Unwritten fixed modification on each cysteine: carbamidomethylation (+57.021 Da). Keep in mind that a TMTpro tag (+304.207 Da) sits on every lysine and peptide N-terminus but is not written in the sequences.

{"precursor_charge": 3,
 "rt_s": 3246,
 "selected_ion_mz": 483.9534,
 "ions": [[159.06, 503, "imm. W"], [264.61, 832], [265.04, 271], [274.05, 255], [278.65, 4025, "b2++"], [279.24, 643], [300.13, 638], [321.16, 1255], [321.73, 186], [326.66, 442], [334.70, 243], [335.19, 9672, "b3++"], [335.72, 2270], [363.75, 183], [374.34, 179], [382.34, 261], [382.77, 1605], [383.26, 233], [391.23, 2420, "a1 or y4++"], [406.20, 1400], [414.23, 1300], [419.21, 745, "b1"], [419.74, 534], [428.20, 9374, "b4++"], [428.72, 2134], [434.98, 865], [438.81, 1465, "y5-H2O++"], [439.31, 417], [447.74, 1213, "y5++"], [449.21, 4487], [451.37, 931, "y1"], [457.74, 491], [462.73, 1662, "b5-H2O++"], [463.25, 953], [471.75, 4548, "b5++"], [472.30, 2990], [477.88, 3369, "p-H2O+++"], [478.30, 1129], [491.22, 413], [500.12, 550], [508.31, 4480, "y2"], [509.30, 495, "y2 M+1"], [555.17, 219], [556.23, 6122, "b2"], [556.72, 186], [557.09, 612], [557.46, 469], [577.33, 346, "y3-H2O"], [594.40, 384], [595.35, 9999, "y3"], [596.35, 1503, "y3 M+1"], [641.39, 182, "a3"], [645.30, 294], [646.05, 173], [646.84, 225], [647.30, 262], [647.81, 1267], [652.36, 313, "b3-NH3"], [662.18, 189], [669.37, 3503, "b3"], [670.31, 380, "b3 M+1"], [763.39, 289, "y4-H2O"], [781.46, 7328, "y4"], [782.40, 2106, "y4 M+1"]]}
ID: NHLWSGK, very high
Modifications: only the fixed ones | Elemental formula: C54[13C]14H106N14[15N]4O16 | Theoretical neutral mass: 1448.8385 Da | Bond coverage: 6 of 6 | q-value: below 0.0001 | Source protein: phospholipase C (KY5_5660, A0A291QGJ5) | Location: 189-195 | Order not fixed by the main ion series: none

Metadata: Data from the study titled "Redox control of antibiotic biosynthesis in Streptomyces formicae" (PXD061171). The analysed material came from Streptomyces formicae. Conditions of this sample: material: whole-cell biomass; medium: SFM agar; time: 5 days growth. Protease: trypsin. Instrument used: Orbitrap Eclipse. Fragmentation used: CID. Fragment masses are of low resolution, good to about 0.5 m/z.